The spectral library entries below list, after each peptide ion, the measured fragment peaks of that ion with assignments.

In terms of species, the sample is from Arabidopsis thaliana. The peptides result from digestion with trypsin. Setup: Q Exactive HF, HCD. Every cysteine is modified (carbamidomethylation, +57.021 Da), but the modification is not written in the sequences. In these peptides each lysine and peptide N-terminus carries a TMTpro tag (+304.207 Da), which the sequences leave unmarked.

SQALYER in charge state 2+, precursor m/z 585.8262
1015.524 100
175.119 74 "y1"
1014.520 71
1013.518 56
591.342 44 "b3"
1011.509 36
136.076 31 "immonium Y"
704.426 29 "b4"
1010.510 26
998.502 18
520.306 17 "b2"
287.135 13 "y2-NH3"
997.502 13
996.499 12
112.087 10 "immonium R-NH3"
450.198 10 "y3-NH3"
158.092 9 "y1-NH3"
941.481 9
230.170 9
293.113 8
467.225 8 "y3"
269.125 8
995.492 8
116.071 7
392.246 7 "b1"
304.161 7 "y2"
651.346 6 "y5"
867.497 6 "b5"
676.430 6 "a4"
580.310 6 "y4"
993.485 6
1043.520 6
265.118 5
313.187 5 "int(QAL)"
563.346 5 "a3"
1042.519 5
112.834 4
866.437 4
1041.510 4
1040.511 4
Confidence: 99%

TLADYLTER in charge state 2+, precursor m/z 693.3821
549.375 100
580.340 93
681.355 57 "y5"
452.280 56
451.319 40
175.119 36 "y1"
230.170 35
136.076 31 "immonium Y"
1230.637 31
548.372 29
305.214 29 "whole tag"
705.409 27 "b4"
552.345 23
1229.660 23
675.418 19
1228.631 18
665.429 15
424.287 13
812.409 13
169.097 12
522.356 12
120.081 12
868.474 11 "b5"
388.287 10
469.309 10
102.055 9 "immonium E"
232.177 9
1227.654 9
1226.649 8
406.261 8 "b1"
110.071 7
170.060 7
1232.667 6
1213.642 6
158.092 6 "y1-NH3"
388.182 6 "y3-NH3"
980.499 6 "y8"
304.161 5 "y2"
619.248 5
1212.645 5
Confidence: 99%